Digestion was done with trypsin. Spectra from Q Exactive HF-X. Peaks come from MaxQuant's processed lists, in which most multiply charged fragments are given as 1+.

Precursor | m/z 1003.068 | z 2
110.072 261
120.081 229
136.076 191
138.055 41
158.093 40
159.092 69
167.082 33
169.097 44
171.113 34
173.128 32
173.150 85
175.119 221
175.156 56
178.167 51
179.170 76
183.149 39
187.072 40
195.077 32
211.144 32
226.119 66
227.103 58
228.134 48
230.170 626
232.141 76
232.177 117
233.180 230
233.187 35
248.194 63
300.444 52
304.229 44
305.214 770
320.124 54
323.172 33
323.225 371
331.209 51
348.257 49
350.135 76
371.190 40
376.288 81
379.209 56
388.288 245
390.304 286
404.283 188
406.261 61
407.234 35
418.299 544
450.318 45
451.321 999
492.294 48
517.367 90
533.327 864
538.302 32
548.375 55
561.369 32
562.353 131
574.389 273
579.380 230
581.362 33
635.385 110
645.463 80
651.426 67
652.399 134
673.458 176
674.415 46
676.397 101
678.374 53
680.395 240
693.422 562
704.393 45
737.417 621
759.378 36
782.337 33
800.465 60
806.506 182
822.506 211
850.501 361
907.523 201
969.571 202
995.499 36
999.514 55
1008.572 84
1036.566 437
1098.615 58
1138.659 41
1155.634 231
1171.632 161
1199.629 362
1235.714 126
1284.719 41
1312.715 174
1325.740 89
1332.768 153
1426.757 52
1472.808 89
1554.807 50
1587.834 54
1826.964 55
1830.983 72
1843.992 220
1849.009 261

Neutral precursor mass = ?
It comes to 2004.121 Da, via (m/z − 1.00728) × 2.

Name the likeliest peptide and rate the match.
1. [+304.2071]-LDFGIGEYINQK[+304.2071] (prob. 0.99)

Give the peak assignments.
y1+ 451.321
b2+ 533.327
tag ion 305.214
b4+ 737.417
y3+ 693.422
b1+ 418.299
b7+ 1036.566
b8+ 1199.629
b5+ 850.501
a1+ 390.304
b3+ 680.395
y7+ 1155.634
y2+ 579.380
imm F 120.081
a5+ 822.506
y5+ 969.571
b6+ 907.523
imm Y 136.076
y4+ 806.506
b9+ 1312.715
a8+ 1171.632
a3+ 652.399
y2-NH3+ 562.353
y3-NH3+ 676.397
y10+ 1472.808
y9+ 1325.740
a7+ 1008.572
int(GEY) 350.135
y6+ 1098.615
int(DFG) 320.124
y11+ 1587.834
b10+ 1426.757
b11+ 1554.807
int(IN) 228.134
a9+ 1284.719
int(GE) 187.072
int(GI) 171.113
y2-H2O+ 561.369

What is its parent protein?
Reticulophagy regulator 1 (RETREG1, Q9H6L5), residues 253 to 264.

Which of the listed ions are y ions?
y1, y2, y3, y4, y5, y6, y7, y9, y10 and y11.

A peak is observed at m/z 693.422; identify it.
m/z 693.422 is identified as y3+, representing the last 3 residues (NQK), charge 1+.

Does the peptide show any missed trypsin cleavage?
Zero missed sites.